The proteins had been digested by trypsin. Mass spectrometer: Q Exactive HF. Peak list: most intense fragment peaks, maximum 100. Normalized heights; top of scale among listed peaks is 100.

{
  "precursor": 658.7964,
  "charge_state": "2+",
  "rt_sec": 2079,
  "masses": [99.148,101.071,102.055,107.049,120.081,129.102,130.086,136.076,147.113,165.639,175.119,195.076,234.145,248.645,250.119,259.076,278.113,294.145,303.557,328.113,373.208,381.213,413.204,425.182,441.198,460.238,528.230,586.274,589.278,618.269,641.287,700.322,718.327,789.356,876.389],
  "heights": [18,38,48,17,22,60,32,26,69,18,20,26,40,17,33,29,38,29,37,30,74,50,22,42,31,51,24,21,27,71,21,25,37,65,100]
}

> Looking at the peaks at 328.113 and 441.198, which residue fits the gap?
Between the peaks lies a gap of 113.085, matching leucine or isoleucine (L/I), for which the residue mass is 113.084.

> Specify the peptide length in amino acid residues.
12 residues long.

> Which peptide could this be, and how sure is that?
[Gln->pyro-Glu]-QSELSAEESPEK (prob. 0.99)

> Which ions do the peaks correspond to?
101.071  immonium Q
102.055  immonium E
129.102  y1-H2O
130.086  y1-NH3
147.113  y1
328.113  b3
373.208  y3
413.204  a4
441.198  b4
460.238  y4
528.230  b5
589.278  y5
700.322  y6-H2O
718.327  y6
789.356  y7
876.389  y8

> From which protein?
Coiled-coil domain-containing protein 93 (CCDC93, A0AAA9RRF6), residues 357 to 368.

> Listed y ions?
y1, y3, y4, y5, y6, y7 and y8.

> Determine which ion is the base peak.
The ion y8 gives the peak at m/z 876.389; it corresponds to the last 8 residues (SAEESPEK), charge 1+.